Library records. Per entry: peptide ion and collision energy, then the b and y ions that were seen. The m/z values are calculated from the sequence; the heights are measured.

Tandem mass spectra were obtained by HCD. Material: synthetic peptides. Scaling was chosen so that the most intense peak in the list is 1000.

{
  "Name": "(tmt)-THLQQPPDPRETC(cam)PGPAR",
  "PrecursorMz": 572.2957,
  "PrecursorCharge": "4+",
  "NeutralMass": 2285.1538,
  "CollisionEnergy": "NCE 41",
  "peaks": [[570.7826, 1000, "y10++"], [468.2768, 280, "b2+"], [581.3608, 140, "b3+"], [355.2133, 110, "b4++"], [709.4194, 90, "b4+"], [175.1190, 80, "y1+"], [497.2831, 70, "y5+"], [331.2179, 60, "b1+"], [419.2426, 50, "b5++"], [837.4780, 50, "b5+"], [234.6420, 40, "b2++"], [887.4040, 40, "y8+"], [291.1841, 30, "b3++"], [725.3488, 30, "y13++"], [758.3614, 30, "y7+"], [657.3137, 20, "y6+"], [343.2088, 10, "y3+"], [400.2303, 10, "y4+"], [522.2562, 10, "y9++"]]
}

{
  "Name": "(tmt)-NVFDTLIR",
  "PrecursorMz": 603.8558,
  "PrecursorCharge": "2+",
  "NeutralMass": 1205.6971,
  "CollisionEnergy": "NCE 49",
  "peaks": [[175.1190, 1000, "y1+"], [344.2131, 640, "b1+"], [705.3769, 460, "b4+"], [443.2816, 420, "b2+"], [502.3347, 380, "y4+"], [288.2030, 110, "y2+"], [590.3500, 100, "b3+"], [806.4246, 100, "b5+"], [401.2871, 60, "y3+"], [617.3617, 30, "y5+"], [764.4301, 20, "y6+"], [863.4985, 10, "y7+"], [919.5087, 10, "b6+"]]
}

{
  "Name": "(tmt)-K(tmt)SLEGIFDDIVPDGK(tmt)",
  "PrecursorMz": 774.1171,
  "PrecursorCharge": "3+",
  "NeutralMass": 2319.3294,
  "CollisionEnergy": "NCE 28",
  "peaks": [[645.3769, 1000, "y4+"], [732.4109, 590, "b9++"], [838.4872, 450, "b11++"], [788.9530, 440, "b10++"], [323.1921, 270, "y4++"], [433.2972, 220, "y2+"], [744.4453, 160, "y5+"], [674.8975, 150, "b8++"], [543.8498, 100, "b6++"], [617.3840, 70, "b7++"], [372.7263, 60, "y5++"], [548.3242, 60, "y3+"], [458.7970, 50, "b4++"], [857.5294, 40, "y6+"], [487.3078, 30, "b5++"], [972.5563, 30, "y7+"], [376.2757, 20, "y1+"], [944.5270, 20, "b13++"], [394.2757, 10, "b3++"], [1086.6923, 10, "b6+"], [1087.5833, 10, "y8+"]]
}

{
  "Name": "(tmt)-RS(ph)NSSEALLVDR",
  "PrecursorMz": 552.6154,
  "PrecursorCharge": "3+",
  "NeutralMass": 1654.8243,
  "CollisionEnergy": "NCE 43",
  "peaks": [[175.1190, 1000, "y1+"], [502.2984, 390, "y4+"], [389.2143, 240, "y3+"], [686.4196, 220, "y6+"], [615.3824, 200, "y5+"], [193.6393, 170, "b1++"], [521.2318, 160, "b7++"], [485.7133, 140, "b6++"], [290.1459, 90, "y2+"], [815.4622, 80, "y7+"], [277.1385, 70, "b2++"], [902.4942, 70, "y8+"], [386.2713, 60, "b1+"], [334.1599, 40, "b3++"], [377.6760, 40, "b4++"], [1103.5691, 30, "y10+"], [308.1949, 20, "y5++"], [989.5262, 20, "y9+"]]
}

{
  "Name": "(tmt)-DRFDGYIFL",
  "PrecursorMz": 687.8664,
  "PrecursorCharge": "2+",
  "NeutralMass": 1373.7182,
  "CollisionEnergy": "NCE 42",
  "peaks": [[382.2004, 1000, "b4++"], [410.7112, 610, "b5++"], [492.2429, 610, "b6++"], [279.1703, 310, "y2+"], [983.4784, 310, "b6+"], [763.3936, 240, "b4+"], [820.4151, 230, "b5+"], [548.7849, 170, "b7++"], [345.1971, 140, "b1+"], [132.1019, 100, "y1+"], [1096.5625, 60, "b7+"], [501.2982, 50, "b2+"], [648.3667, 30, "b3+"], [622.3191, 20, "b8++"], [1030.5356, 20, "y8+"]]
}

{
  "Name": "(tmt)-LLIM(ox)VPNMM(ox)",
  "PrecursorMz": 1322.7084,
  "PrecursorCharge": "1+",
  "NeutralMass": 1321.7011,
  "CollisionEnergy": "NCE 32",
  "peaks": [[716.4578, 1000, "b4+"], [815.5262, 740, "b5+"], [569.4224, 580, "b3+"], [456.3383, 440, "b2+"], [508.1894, 290, "y4+"], [343.2543, 240, "b1+"], [1157.6624, 110, "b8+"], [1026.6219, 70, "b7+"], [297.0937, 60, "y2+"], [607.2578, 40, "y5+"], [912.5790, 20, "b6+"], [166.0532, 10, "y1+"]]
}

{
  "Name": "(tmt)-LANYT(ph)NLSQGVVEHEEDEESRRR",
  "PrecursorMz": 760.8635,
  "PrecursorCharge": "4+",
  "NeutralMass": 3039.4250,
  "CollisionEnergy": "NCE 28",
  "peaks": [[863.9088, 1000, "y14++"], [971.4541, 890, "y16++"], [785.8638, 710, "y12++"], [927.9381, 430, "y15++"], [528.3343, 400, "b3+"], [175.1190, 380, "y1+"], [671.8083, 280, "y10++"], [647.9718, 270, "y16+++"], [691.3976, 240, "b4+"], [986.4546, 200, "b6+"], [416.7228, 190, "y6++"], [835.3981, 190, "y13++"], [618.9611, 110, "y15+++"], [343.2543, 100, "b1+"], [414.2914, 100, "b2+"], [576.2750, 100, "y14+++"], [1027.9961, 100, "y17++"], [448.2080, 80, "y10+++"], [557.2678, 80, "y13+++"], [685.6665, 80, "y17+++"], [832.4384, 80, "y6+"], [287.6802, 70, "y4++"], [352.2015, 70, "y5++"], [524.2450, 60, "y12+++"], [491.2222, 40, "y11+++"]]
}

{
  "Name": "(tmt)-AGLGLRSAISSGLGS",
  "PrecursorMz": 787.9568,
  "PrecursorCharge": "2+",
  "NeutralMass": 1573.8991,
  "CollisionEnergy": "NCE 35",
  "peaks": [[650.3828, 1000, "b12++"], [706.9248, 870, "b13++"], [735.4355, 830, "b14++"], [301.2073, 670, "b1+"], [1274.7063, 310, "y14+"], [621.8720, 260, "b11++"], [471.3128, 250, "b3+"], [358.2288, 210, "b2+"], [1104.6007, 180, "y12+"], [578.3560, 170, "b10++"], [528.3343, 160, "b4+"], [641.4184, 160, "b5+"], [163.0713, 150, "y2+"], [534.8400, 130, "b9++"], [478.2979, 120, "b8++"], [442.7794, 100, "b7++"], [507.2409, 100, "y6+"], [1299.7582, 100, "b12+"], [276.1554, 70, "y3+"], [1068.6727, 70, "b9+"], [333.1768, 60, "y4+"], [1217.6848, 60, "y13+"], [420.2089, 50, "y5+"], [620.3250, 50, "y7+"], [934.4952, 50, "y10+"], [955.5886, 50, "b8+"], [1047.5793, 50, "y11+"], [797.5195, 40, "b6+"], [1242.7367, 40, "b11+"], [106.0499, 20, "y1+"]]
}

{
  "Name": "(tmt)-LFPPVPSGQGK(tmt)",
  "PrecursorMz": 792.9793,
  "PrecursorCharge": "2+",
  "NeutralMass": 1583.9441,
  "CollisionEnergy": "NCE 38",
  "peaks": [[343.2543, 1000, "b1+"], [490.3227, 720, "b2+"], [802.4620, 630, "y6+"], [1095.6360, 190, "y9+"], [548.3217, 160, "y9++"], [433.2972, 140, "y2+"], [376.2757, 90, "y1+"], [998.5832, 90, "y8+"], [401.7346, 80, "y6++"], [618.3773, 80, "y4+"], [587.3754, 50, "b3+"], [783.4966, 50, "b5+"], [561.3558, 40, "y3+"], [705.4092, 40, "y5+"], [901.5305, 40, "y7+"], [451.2689, 10, "y7++"], [1242.7043, 10, "y10+"]]
}

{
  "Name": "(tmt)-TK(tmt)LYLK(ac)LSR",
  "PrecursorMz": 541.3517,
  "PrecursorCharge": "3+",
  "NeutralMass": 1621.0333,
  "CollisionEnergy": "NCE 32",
  "peaks": [[624.4100, 1000, "b6++"], [482.8152, 480, "b4++"], [680.9520, 450, "b7++"], [539.3572, 440, "b5++"], [175.1190, 420, "y1+"], [724.4681, 380, "b8++"], [401.2836, 330, "b3++"], [344.7415, 300, "b2++"], [646.4186, 240, "y8++"], [658.4246, 190, "y5+"], [821.4880, 160, "y6+"], [545.3406, 140, "y4+"], [331.2179, 100, "b1+"], [934.5720, 90, "y7+"], [262.1510, 70, "y2+"], [375.2350, 50, "y3+"]]
}

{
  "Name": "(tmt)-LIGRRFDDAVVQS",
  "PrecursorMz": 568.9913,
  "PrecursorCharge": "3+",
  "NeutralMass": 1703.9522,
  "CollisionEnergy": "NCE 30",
  "peaks": [[686.8986, 1000, "b10++"], [736.4328, 841, "b11++"], [601.8458, 819, "b8++"], [544.3323, 659, "b7++"], [234.1084, 387, "y2+"], [637.3644, 318, "b9++"], [106.0499, 182, "y1+"], [800.4620, 159, "b12++"], [333.1768, 114, "y3+"], [413.2846, 45, "b5++"], [503.2824, 45, "y5+"]]
}